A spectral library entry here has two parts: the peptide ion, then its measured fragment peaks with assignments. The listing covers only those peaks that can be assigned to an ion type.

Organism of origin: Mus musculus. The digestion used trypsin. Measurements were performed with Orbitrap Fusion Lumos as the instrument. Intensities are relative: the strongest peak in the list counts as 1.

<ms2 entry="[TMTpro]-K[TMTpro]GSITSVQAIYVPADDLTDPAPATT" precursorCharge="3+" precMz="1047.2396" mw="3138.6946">
<m_z>1856.101 1757.037 1593.975 1565.981 1480.891 1409.855 1381.858 1281.797 1263.786 1253.802 1182.728 1095.694 994.650 737.513 557.290 512.233 399.149 389.201 371.191 337.185 305.213 284.123 274.139 270.144 252.133 221.112 203.102 169.096</m_z>
<i>0.12 0.33 0.62 0.06 1.00 0.59 0.08 0.25 0.07 0.07 0.15 0.09 0.08 0.07 0.12 0.08 0.18 0.43 0.17 0.04 0.05 0.12 0.05 0.19 0.05 0.14 0.07 0.25</i>
<assignment>"b12" "b11" "b10" "a10" "b9" "b8" "a8" "b7" "b7-18" "a7" "b6" "b5" "b4" "b1" "y6" "internal-PADDL" "internal-PADD" "y4" "y4-18" "internal-PAPA" "cleaved tag" "internal-PAD" "y3-18" "internal-PAT" "internal-PAT-18" "y2" "y2-18" "internal-PA"</assignment>
</ms2>
Match confidence: 99%

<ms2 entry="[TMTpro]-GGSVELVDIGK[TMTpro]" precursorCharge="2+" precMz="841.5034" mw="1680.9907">
<m_z>1061.587 734.406 621.429 508.344 451.322 419.260 305.216</m_z>
<i>0.71 0.26 0.52 0.88 1.00 0.61 0.72</i>
<assignment>"b8" "b5" "y3" "y2" "y1" "b2" "cleaved tag"</assignment>
</ms2>
Match confidence: 99%